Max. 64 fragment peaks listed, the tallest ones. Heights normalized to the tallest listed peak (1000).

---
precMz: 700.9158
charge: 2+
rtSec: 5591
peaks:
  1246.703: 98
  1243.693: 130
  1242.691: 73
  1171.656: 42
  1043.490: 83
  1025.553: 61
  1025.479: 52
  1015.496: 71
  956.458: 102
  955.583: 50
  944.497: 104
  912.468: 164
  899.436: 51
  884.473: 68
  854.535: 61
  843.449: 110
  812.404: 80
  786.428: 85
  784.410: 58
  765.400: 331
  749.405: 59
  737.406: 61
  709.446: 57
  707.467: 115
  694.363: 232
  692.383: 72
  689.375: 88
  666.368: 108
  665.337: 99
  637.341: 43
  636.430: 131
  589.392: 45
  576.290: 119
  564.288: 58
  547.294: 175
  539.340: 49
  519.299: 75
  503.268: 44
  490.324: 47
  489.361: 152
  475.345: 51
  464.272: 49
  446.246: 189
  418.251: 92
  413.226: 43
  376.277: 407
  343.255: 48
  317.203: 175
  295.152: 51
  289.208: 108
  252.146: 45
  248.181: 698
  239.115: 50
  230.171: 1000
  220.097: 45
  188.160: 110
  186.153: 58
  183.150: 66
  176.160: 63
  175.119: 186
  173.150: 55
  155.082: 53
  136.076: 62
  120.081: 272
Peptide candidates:
- (+229.16)-SETFAFLK(+229.16): 99%
Modified residues: a TMT 6/10/11-plex tag on the N-terminus and a TMT 6/10/11-plex tag on K8
Elemental formula: C61[13C]8H107N11[15N]2O17
Intensity explained: 52%
Backbone bonds with an ion: 7 of 7
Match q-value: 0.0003
Measured neutral mass: 1399.817 Da
Ion assignments:
* 230.171 = tag ion
* 376.277 = y1
* 765.400 = b5
* 120.081 = F immonium
* 694.363 = b4
* 446.246 = b2
* 317.203 = b1
* 547.294 = b3
* 912.468 = b6
* 489.361 = y2
* 636.430 = y3
* 707.467 = y4
* 289.208 = a1
* 666.368 = a4
* 418.251 = a2
* 519.299 = a3
* 884.473 = a6
* 1025.553 = b7
* 854.535 = y5
* 737.406 = a5
* 955.583 = y6

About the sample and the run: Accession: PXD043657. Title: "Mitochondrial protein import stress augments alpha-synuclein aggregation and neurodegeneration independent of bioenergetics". Sample from Mus musculus. Conditions of this sample: material: spinal cord, Triton X-100 insoluble fraction; extract: 0.5% Triton X-100 insoluble fraction. Proteolytic enzyme: trypsin. Note that the instrument was Orbitrap Fusion Lumos.